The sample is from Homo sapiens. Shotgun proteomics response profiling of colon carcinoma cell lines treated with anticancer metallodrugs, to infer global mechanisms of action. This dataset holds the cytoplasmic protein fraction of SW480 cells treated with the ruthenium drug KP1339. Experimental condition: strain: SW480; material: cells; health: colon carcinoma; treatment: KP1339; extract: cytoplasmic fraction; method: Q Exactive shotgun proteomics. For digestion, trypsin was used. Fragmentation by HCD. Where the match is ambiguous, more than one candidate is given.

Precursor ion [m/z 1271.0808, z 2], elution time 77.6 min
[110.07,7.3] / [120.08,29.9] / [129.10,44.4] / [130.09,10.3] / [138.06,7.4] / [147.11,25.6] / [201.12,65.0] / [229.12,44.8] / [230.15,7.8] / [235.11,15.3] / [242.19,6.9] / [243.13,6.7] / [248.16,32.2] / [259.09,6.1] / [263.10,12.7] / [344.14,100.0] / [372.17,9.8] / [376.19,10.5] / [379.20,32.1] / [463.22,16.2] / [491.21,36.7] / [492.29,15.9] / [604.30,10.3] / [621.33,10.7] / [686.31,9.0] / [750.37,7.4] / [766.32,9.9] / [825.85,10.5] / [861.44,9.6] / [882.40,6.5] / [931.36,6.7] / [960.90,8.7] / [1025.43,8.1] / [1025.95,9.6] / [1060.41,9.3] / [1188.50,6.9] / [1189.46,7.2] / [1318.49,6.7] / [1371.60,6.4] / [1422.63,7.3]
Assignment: DIDFLKEEEHDC[+57.0215]FLEEIMTK
Certainty: 99%
Mods: carbamidomethylation on C12 | Formula: C111H169N25O39S2 | Matched intensity: 89% | Backbone bonds with an ion: 14 of 19 | Source protein: Inosine-5'-monophosphate dehydrogenase 2 (IMPDH2, P12268) | Neutral mass: 2540.147 Da | Order not fixed by the main ion series: D1-I2, K6-E7, H10-D11, F13-L14
Explained peaks:
mz,ion
344.14,b3
201.12,a2
229.12,b2
129.10,y1-18
491.21,b4
248.16,y2
379.20,y3
120.08,imm. F
147.11,y1
463.22,a4
492.29,y4
235.11,internal DF-28
263.10,internal DF
621.33,y5
376.19,internal IDF
604.30,b5
130.09,y1-17
766.32,b12^2
372.17,internal LEE
861.44,b7
686.31,b11^2
1025.43,b16^2
230.15,y2-18
750.37,y6
1422.63,y11
110.07,imm. H
242.19,internal LK
243.13,internal LE
1371.60,b11
259.09,internal EE